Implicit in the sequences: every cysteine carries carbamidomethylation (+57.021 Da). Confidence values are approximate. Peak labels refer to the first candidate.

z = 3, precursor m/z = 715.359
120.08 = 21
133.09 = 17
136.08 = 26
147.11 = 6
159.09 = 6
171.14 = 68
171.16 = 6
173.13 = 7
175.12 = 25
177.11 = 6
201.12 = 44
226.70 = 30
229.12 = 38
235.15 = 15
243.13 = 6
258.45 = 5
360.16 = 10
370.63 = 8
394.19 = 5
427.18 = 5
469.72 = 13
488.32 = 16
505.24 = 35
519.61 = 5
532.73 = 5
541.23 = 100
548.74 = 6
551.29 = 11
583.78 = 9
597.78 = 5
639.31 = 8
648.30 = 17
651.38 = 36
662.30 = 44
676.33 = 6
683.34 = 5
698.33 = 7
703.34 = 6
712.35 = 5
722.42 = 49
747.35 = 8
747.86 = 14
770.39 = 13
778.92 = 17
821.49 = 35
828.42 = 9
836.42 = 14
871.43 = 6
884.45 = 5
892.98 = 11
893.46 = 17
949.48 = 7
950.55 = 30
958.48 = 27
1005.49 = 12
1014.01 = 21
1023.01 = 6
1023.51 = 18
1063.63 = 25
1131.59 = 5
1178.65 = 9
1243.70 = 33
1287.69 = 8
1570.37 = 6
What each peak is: imm(Y) = 136.08, y1 = 175.12, a2 = 201.12, b2 = 229.12, b3 = 360.16, y4 = 488.32, y5 = 651.38, y6 = 722.42, y7 = 821.49, y14^2+ = 836.42, y15-17^2+ = 884.45, y15^2+ = 892.98, y16-18^2+ = 949.48, y8 = 950.55, y16^2+ = 958.48, y17-18^2+ = 1014.01, y17^2+ = 1023.01, y9 = 1063.63, y10 = 1178.65
Rank 1: VEMLDNLLDIEVAYSLLR, carrying a calcium ion in place of two protons (+37.947 Da) at an undetermined site
Estimated probability: 0.90
Competing matches: none in contention

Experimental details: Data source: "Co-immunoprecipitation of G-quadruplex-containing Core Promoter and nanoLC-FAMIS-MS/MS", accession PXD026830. Biological source: Homo sapiens. Conditions of this sample: strain: HEK293T; material: nuclear extract; extract: pull-down with biotinylated G4-containing core promoter DNA; treatment: vehicle (DMSO). The enzyme used for digestion was trypsin. The fragmentation method was HCD, and the measurements were made on Orbitrap Exploris 480.